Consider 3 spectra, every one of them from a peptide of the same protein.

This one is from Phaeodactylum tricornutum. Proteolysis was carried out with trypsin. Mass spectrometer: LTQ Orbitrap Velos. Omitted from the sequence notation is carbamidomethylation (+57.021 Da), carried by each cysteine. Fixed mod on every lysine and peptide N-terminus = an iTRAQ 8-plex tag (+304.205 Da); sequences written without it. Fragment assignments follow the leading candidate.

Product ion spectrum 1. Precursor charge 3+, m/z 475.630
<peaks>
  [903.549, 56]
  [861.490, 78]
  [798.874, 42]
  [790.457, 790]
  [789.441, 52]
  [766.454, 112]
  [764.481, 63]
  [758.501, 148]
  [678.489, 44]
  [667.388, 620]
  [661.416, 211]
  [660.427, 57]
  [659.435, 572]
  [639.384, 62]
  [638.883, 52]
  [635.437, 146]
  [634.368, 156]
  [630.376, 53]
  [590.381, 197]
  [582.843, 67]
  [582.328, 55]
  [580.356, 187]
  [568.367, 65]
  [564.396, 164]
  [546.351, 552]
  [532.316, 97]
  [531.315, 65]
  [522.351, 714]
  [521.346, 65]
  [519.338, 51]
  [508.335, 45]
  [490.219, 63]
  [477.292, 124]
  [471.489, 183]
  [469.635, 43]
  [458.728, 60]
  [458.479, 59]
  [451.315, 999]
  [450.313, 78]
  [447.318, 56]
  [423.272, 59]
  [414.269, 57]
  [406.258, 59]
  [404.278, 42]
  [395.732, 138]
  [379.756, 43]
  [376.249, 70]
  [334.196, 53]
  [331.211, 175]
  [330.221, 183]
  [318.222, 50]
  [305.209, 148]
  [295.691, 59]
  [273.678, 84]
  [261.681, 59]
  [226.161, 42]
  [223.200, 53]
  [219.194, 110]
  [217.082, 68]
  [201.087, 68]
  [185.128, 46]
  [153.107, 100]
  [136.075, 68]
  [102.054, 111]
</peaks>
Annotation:
y1 +K: 451.315
y1 2+: 226.161
y2 +A: 522.351
y2 2+: 261.681
y3 +I: 635.437
y3 2+: 318.222
y4 +E: 764.481
b1 +T: 406.258
b2 +A: 477.292
b3 +L: 590.381
b4 +A: 661.416
b5 +E: 790.457
b6 +I: 903.549
p-H2O 3+: 469.635
imm E: 102.054
cleaved tag: 305.209
Assignment: TALAEIAK
P(correct): 0.90
Could also be: nothing close

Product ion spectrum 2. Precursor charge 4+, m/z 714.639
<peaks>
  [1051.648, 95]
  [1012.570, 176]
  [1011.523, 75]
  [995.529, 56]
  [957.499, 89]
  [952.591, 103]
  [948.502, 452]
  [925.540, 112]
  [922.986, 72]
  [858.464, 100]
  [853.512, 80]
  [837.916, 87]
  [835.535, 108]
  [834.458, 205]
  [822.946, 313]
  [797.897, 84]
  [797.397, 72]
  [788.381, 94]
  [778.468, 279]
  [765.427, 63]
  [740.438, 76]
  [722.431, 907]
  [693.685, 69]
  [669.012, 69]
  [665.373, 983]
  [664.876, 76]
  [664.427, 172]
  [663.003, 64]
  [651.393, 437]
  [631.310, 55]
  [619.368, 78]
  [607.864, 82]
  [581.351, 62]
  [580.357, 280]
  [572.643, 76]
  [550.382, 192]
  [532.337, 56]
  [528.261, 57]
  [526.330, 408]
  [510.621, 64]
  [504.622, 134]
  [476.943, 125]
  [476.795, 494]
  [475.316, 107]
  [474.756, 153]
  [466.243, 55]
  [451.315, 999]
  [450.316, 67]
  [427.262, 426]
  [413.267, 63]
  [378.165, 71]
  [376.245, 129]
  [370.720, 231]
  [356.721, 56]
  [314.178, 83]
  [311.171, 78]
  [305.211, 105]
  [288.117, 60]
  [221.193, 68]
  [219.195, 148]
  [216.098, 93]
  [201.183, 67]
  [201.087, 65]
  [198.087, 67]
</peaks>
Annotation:
y1 +K: 451.315
y2 +E: 580.357
y3 +A: 651.393
y4 +A: 722.431
b1 +A: 376.245
b2 +V: 475.316
b3 +G: 532.337
b4 +S: 619.368
b6 +SQ: 834.458
b7 +N: 948.502
cleaved tag: 305.211
Assignment: AVGSSQNPSM(ox)VNTVLNTIAAEK
P(correct): 0.99
Could also be: nothing close

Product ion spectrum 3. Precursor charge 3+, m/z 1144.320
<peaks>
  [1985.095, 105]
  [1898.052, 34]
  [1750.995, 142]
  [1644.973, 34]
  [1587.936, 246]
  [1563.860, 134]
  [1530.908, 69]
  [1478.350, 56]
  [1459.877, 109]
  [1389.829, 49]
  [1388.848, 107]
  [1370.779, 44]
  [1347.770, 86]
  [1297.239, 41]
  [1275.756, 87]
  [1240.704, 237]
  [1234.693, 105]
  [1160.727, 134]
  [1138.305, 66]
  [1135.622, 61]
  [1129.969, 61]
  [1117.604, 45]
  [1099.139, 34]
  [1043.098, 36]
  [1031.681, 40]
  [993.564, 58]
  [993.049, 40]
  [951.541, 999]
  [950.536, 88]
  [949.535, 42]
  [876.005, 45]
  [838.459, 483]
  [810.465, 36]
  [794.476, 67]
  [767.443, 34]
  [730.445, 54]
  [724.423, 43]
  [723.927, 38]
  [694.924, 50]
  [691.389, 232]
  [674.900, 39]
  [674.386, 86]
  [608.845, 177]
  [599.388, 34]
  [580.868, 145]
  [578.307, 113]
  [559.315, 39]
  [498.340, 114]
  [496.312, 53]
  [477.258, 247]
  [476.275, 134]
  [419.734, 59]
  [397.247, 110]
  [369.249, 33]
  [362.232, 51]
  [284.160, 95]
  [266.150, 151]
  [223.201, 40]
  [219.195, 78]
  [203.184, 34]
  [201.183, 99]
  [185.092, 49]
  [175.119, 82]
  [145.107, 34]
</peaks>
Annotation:
y1 +R: 175.119
y4 +PLL: 498.340
y5 +T: 599.388
y6 +K: 1031.681
y7 +E: 1160.727
y7 2+: 580.868
y8 +D: 1275.756
y9 +L: 1388.848
y9 2+: 694.924
y10 +A: 1459.877
y10 2+: 730.445
y11 +A: 1530.908
y12 +G: 1587.936
y12 2+: 794.476
y13 +Y: 1750.995
y13 2+: 876.005
y14 +F: 1898.052
y14 2+: 949.535
y15 +S: 1985.095
y15 2+: 993.049
y17 2+ +LV: 1099.139
y20 2+ +PSV: 1240.704
y21 2+ +I: 1297.239
y22 2+ +F: 1370.779
b1 +G: 362.232
b2 +D: 477.258
b3 +T: 578.307
b4 +I: 691.389
b5 +F: 838.459
b6 +I: 951.541
b8 +PS: 1135.622
b9 +V: 1234.693
b10 +L: 1347.770
b8-H2O: 1117.604
b24-NH3 2+: 1563.860
a5: 810.465
p-H2O 3+: 1138.305
PS internal: 185.092
PSV-H2O internal: 266.150
PSV internal: 284.160
PSVLV internal: 496.312
Assignment: GDTIFIPSVLVSFYGAALDEKTPLLR
P(correct): 0.99
Could also be: nothing close

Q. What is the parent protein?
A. GLNA, glutamine synthase (GLNA, B7G6Q6).

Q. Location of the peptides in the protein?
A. GDTIFIPSVLVSFYGAALDEKTPLLR (166-191), AVGSSQNPSMVNTVLNTIAAEK (485-506), TALAEIAK (641-648).

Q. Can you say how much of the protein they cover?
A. 8%, that is 56 of 716 residues.